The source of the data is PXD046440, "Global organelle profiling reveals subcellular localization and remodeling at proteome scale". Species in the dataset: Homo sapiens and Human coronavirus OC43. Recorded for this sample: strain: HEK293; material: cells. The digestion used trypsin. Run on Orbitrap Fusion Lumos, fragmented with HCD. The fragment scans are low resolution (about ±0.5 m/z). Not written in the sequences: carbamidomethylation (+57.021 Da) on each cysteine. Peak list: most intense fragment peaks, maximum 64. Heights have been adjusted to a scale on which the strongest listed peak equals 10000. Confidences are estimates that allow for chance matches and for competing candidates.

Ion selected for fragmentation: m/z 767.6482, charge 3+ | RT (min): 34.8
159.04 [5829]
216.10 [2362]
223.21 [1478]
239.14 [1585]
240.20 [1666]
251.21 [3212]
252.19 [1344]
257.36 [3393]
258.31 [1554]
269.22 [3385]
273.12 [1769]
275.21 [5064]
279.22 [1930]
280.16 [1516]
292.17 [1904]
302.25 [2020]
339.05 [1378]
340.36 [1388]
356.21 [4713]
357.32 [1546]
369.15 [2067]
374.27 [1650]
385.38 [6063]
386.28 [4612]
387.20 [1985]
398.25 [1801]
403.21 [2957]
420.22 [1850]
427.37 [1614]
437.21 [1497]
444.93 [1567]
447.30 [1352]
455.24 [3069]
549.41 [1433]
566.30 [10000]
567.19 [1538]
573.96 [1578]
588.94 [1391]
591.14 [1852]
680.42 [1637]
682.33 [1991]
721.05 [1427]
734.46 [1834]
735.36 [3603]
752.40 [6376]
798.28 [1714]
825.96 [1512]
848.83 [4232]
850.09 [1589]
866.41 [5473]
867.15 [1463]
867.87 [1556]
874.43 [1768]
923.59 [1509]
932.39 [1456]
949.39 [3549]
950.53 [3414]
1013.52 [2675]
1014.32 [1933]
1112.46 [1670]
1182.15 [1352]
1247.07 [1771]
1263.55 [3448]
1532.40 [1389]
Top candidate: ASQSVDYDGDSYM[Oxidation]NWYQQK 0.99
Formula: C99H137N25O37S | Theoretical neutral mass: 2299.9328 Da | Bond coverage: 9 of 18 | Precursor neutral mass: 2299.923 Da | Order taken from the database: A1-S4, V5-D10, Q18-K19
Peak identities: 269.22 [b3-H2O], 275.21 [y2], 356.21 [b4-H2O], 357.32 [b4-H2O+i], 374.27 [b4], 403.21 [y3], 455.24 [b5-H2O], 566.30 [y4], 567.19 [y4+i], 588.94 [y8^2], 735.36 [y5-NH3], 752.40 [y5], 866.41 [y6], 1013.52 [y7], 1014.32 [y7+i], 1263.55 [y9]